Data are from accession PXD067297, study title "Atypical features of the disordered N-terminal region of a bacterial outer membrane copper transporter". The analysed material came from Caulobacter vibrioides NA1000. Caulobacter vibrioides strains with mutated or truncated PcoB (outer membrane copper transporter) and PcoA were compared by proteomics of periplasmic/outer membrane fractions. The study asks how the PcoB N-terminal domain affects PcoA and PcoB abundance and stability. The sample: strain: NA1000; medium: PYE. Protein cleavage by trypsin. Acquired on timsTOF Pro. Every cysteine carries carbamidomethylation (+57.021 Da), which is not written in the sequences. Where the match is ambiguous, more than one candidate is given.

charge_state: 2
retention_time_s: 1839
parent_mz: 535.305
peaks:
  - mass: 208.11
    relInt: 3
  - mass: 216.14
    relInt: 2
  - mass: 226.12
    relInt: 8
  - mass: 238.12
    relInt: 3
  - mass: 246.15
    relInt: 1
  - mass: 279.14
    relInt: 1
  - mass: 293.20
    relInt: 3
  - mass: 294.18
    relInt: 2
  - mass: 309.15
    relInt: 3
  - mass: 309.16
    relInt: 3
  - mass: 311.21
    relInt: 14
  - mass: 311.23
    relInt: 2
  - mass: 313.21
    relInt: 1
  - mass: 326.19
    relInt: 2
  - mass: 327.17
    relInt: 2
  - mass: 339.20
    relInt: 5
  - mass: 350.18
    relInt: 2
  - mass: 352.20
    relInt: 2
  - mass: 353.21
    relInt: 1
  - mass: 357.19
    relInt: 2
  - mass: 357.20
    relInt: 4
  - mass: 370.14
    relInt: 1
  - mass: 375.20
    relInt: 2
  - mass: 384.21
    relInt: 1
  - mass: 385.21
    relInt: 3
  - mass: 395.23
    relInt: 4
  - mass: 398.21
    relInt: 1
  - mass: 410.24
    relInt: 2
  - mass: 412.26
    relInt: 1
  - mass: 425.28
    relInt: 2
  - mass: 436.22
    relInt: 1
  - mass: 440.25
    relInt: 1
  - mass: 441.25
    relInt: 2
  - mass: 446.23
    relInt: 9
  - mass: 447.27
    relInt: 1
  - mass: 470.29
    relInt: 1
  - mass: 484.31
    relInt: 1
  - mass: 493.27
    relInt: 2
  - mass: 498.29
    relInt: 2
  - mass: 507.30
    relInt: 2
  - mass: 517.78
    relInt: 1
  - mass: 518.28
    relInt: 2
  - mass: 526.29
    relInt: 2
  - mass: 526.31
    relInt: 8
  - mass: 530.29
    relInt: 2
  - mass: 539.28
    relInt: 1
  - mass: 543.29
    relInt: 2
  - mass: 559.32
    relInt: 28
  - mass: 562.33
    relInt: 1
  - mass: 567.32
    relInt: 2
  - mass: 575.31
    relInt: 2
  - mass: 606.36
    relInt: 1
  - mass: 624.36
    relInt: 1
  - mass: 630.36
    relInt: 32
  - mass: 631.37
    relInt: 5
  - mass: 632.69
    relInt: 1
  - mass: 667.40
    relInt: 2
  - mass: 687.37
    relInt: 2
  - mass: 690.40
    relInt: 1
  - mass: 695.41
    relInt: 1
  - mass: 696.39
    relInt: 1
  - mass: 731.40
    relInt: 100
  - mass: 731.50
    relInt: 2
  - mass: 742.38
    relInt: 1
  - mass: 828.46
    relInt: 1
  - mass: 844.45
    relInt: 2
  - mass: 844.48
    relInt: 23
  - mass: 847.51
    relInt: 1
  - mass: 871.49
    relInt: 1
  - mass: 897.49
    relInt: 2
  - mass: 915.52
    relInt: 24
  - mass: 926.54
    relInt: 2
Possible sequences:
  GPAITALAEAR (0.99)
Molecular formula: C46H80N14O15 | Monoisotopic mass: 1068.5928 Da | Explained intensity: 74% | Bond coverage: 8 of 10 | Precursor neutral mass: 1068.595 Da | Residues whose order the peaks leave open: G1-P2, A10-R11
Explained peaks:
- 731.40: y7
- 630.36: y6
- 559.32: y5
- 915.52: y9
- 844.48: y8
- 311.21: a4
- 446.23: y4
- 226.12: b3
- 339.20: b4
- 357.20: y7-18^2+
- 208.11: b3-18
- 385.21: int ALAE
- 375.20: y3
- 526.29: prec-18^2+
- 493.27: b6-18
- 498.29: y10-17^2+
- 357.19: y3-18
- 440.25: b5
- 695.41: b8
- 624.36: b7
- 246.15: y2
- 606.36: b7-18